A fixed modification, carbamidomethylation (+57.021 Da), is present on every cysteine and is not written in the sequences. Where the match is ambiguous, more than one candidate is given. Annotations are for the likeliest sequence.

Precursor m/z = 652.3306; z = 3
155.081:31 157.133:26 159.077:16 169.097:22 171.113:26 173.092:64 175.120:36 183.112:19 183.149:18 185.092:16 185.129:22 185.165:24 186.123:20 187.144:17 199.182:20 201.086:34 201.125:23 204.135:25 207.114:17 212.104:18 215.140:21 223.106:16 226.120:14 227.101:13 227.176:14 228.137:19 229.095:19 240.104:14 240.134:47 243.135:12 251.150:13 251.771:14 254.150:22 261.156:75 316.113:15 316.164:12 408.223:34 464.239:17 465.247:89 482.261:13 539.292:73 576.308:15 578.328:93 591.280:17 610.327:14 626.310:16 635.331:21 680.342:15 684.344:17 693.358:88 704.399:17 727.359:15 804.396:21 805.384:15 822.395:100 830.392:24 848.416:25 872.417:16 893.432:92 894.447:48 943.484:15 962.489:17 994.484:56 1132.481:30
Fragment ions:
204.135: y2
261.156: y3
408.223: y4
465.247: y5
578.328: y6
693.358: y7
822.395: y8
893.432: y9
994.484: y10
848.416: b7
186.123: y2-H2O
804.396: y8-H2O
805.384: y8-NH3
240.134: b2-H2O
482.261: b4-H2O
610.327: b5-H2O
830.392: b7-H2O
943.484: b8-H2O
155.081: int TA-H2O
171.113: int GL
173.092: int TA
187.144: int LT-CO
201.086: int AE
215.140: int LT
243.135: int IE
316.113: int AED
Likeliest peptide: EKIEQYGLTAEDLGFGGK - 0.99
Modifications: none
Elemental formula: C87H135N21O30
Monoisotopic mass: 1953.9684 Da
Precursor mass error: +0.8 ppm
Intensity explained: 58%
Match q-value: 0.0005
Precursor neutral mass: 1953.970 Da
Residues whose order the peaks leave open: E1-G7, G17-K18

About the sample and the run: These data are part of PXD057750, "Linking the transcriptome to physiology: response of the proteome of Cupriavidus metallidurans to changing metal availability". The origin of the sample is Cupriavidus metallidurans CH34. The sample: medium: Tris-buffered mineral salt medium with sodium gluconate. Proteolytic enzyme: trypsin. The spectra come from Orbitrap Exploris 480, and fragmentation was by HCD.